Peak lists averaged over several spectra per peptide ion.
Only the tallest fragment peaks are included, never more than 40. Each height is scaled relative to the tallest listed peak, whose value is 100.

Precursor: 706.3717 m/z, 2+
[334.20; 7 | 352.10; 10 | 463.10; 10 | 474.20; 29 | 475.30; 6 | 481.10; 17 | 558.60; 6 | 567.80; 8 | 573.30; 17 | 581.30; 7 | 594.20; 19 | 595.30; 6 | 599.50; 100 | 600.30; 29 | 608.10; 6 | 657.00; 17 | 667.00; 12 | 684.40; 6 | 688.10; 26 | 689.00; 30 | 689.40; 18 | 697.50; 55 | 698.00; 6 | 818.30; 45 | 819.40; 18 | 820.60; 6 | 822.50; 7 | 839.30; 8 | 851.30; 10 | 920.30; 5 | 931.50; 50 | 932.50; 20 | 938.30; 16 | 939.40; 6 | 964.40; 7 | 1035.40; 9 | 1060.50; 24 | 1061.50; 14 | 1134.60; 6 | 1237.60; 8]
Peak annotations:
y4: 474.20
y5: 573.30
y7: 818.30
y8: 931.50
y9: 1060.50
y10++: 599.50
y11++: 657.00
b3: 352.10
b4: 481.10
b5: 594.20
b7: 839.30
b8: 938.30
b11: 1237.60
b3-H2O: 334.20
b4-H2O: 463.10
b8-H2O: 920.30
precursor-H2O++: 697.50
y4 iso1: 475.30
b5 iso1: 595.30
y7 iso1: 819.40
y8 iso1: 932.50
b8 iso1: 939.40
y9 iso1: 1061.50
Plausible peptides:
1. VDHEINMVSLVR, probability 99%
Modified residues: none
Molecular formula: C60H102N18O19S
Bonds covered: 8 of 11
Protein: NADH-quinone oxidoreductase subunit F (nuoF, P31979)
Protein's organism: Escherichia coli

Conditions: Taxon: Escherichia coli. Fragment ions were generated by CID. Fragments were measured at unit resolution, so match them within 0.5 m/z.